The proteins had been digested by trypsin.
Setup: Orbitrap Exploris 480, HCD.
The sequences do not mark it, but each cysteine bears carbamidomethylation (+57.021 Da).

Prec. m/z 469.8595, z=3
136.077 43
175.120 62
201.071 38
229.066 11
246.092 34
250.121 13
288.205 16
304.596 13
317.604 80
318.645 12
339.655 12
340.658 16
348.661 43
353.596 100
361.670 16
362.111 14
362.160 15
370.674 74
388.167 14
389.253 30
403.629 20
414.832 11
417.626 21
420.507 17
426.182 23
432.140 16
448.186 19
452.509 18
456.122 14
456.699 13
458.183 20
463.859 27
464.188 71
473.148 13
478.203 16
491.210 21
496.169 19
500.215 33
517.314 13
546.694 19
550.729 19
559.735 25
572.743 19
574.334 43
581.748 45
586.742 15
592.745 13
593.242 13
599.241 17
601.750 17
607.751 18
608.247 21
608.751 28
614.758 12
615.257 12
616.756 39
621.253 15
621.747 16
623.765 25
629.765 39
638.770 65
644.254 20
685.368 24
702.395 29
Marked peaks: 136.077: Y immonium | 175.120: y1 | 229.066: b2-NH3 | 246.092: b2 | 288.205: y2 | 388.167: y10³⁺ | 389.253: y3 | 426.182: y11³⁺ | 448.186: y8-NH3²⁺ | 456.699: y8²⁺ | 463.859: precursor-H2O³⁺ | 464.188: precursor-NH3³⁺ | 491.210: y9-H2O²⁺ | 500.215: y9²⁺ | 517.314: y4 | 572.743: y10-H2O²⁺ | 574.334: y5 | 581.748: y10²⁺ | 629.765: y11-H2O²⁺ | 638.770: y11²⁺ | 685.368: y6-NH3 | 702.395: y6
Leading candidate: MNYSGDQGQTIR, carrying a calcium ion in place of two protons (+37.947 Da) at an undetermined site
Certainty: 0.90